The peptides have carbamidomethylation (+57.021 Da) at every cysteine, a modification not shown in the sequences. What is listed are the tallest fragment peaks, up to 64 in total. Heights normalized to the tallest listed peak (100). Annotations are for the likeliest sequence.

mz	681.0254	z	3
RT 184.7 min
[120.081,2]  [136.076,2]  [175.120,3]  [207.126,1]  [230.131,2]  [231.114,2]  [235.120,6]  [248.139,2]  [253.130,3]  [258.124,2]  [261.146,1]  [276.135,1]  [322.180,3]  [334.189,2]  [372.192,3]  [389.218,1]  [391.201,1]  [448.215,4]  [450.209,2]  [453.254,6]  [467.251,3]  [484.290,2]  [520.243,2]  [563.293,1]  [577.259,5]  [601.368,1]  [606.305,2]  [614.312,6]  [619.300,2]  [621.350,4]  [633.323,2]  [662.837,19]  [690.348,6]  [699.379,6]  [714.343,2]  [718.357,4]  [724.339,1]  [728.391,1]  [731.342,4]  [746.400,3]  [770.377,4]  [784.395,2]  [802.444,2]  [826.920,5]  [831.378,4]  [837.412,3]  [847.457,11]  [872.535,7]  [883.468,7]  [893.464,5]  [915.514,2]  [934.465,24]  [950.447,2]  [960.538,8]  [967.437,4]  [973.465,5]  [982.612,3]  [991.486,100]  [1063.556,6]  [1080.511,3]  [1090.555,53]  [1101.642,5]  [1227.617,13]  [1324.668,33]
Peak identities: y1 (175.120), y4 (448.215), y5 (577.259), y6 (690.348), y7 (837.412), y8 (934.465), y9 (991.486), y10 (1090.555), y11 (1227.617), y11^2+ (614.312), y12 (1324.668), y12^2+ (662.837), y14^2+ (770.377), y15^2+ (826.920), y16^2+ (883.468), b2 (276.135), b3 (389.218), y13-NH3^2+ (718.357), b2-H2O (258.124), b3-NH3 (372.192), b4-H2O (484.290), b6-H2O (699.379), b8-H2O^2+ (467.251), a2 (248.139), int. PH-CO (207.126), int. PH (235.120), int. PHV (334.189), int. SQPH (450.209), imm F (120.081)
Likeliest peptide: QFLLSQPHVGPFLEASDR
ID confidence: confident, 99%
Formula: C93H141N25O27; Theoretical neutral mass: 2040.0429 Da; Precursor error: +5.6 ppm; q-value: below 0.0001; From protein: Elongation of fatty acids protein (BN1205_102470, B9QJA7); Residues: 23-40; Taxon: Toxoplasma gondii; Neutral mass: 2040.054 Da

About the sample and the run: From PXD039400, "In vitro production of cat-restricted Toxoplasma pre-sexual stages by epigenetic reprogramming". Organisms in this study: Homo sapiens and Toxoplasma gondii RH. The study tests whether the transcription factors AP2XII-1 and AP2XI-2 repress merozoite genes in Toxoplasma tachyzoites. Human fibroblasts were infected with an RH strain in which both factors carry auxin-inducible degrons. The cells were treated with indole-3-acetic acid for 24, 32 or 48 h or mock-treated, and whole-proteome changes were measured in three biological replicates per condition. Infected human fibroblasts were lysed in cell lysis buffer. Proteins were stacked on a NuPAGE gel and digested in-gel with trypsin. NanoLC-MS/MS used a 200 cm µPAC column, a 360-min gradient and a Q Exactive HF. Experimental condition: strain: RH AP2XII-1 mAID / AP2XI-2 mAID; material: infected human foreskin fibroblast cells; genotype: AP2XII-1 and AP2XI-2 conditional double knockdown (auxin-inducible degron); treatment: indole-3-acetic acid (AP2 depletion); time: 48 h; medium: DMEM with 10% fetal bovine serum. Cleavage enzyme: trypsin. The mass spectrometer was Q Exactive HF.